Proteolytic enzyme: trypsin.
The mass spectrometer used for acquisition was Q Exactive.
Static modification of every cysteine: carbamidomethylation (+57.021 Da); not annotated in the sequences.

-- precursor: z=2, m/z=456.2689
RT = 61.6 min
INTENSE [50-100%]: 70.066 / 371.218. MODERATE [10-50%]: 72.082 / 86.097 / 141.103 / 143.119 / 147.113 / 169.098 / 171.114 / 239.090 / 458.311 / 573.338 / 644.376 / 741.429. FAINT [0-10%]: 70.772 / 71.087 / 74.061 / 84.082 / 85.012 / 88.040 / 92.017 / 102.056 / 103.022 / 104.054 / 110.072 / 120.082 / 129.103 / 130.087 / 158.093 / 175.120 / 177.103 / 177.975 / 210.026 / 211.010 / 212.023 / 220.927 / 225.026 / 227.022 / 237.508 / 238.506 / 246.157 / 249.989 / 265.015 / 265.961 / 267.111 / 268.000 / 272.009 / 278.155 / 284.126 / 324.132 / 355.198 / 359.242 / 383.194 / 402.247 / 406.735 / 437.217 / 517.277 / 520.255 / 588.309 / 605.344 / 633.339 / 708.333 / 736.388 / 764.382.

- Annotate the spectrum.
  70.07 imm. P, 72.08 imm. V, 86.10 imm. L/I, 88.04 imm. D, 141.10 internal AP-CO, 143.12 a2, 158.09 y1-NH3, 169.10 internal AP, 171.11 b2, 175.12 y1, 246.16 y2, 284.13 internal PAD, 359.24 y3, 371.22 y7++, 383.19 internal PADV, 406.74 y8++, 458.31 y4, 573.34 y5, 644.38 y6, 741.43 y7

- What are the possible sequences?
  VAPADVLAR
Confidence: high, 99%
Competing matches: none